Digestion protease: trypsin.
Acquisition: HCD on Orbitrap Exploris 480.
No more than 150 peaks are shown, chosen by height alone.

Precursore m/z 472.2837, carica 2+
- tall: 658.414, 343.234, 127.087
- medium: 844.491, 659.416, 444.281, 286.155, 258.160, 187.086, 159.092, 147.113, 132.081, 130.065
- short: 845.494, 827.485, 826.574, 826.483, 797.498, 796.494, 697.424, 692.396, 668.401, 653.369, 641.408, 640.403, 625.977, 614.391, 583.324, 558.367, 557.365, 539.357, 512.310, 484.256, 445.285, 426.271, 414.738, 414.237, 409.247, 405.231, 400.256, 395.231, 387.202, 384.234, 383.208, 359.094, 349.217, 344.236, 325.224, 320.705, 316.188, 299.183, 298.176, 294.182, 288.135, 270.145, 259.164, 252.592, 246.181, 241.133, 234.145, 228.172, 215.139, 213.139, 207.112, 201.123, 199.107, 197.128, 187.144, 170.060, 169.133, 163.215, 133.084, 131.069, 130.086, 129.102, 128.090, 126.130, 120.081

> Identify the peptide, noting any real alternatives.
1. VWTLTPVK (confidence 0.99)

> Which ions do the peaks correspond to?
y6: 658.41
y3: 343.23
a2: 258.16
imm. W: 159.09
y7: 844.49
b2: 286.16
y6 13C: 659.42
y4: 444.28
y1: 147.11
int PV: 197.13
y3 13C: 344.24
int TL: 215.14
y5: 557.37
y6-H2O: 640.40
y7 13C: 845.49
int PV-CO: 169.13
y1-H2O: 129.10
y7-H2O: 826.48
y1-NH3: 130.09
y2: 246.18
int TPV: 298.18
y7-NH3²⁺: 414.24
y4-H2O: 426.27
int TLT: 316.19
int TL-CO: 187.14
a2 13C: 259.16
y4 13C: 445.29
y7-H2O 13C: 827.49
y3-H2O: 325.22
y7-NH3²⁺ 13C: 414.74
y5 13C: 558.37
y6-H2O²⁺: 320.71
int WT: 288.14
b3: 387.20
y2-H2O: 228.17
int TP: 199.11
y6-H2O 13C: 641.41
b5-H2O: 583.32
y5-H2O: 539.36

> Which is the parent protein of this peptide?
Transcription initiation factor TFIID subunit 5 (LOC113506436, A0A7E5WY38), residues 349 to 356.

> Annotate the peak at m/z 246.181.
The ion y2 gives the peak at m/z 246.181; it corresponds to the last 2 residues (VK), charge 1+.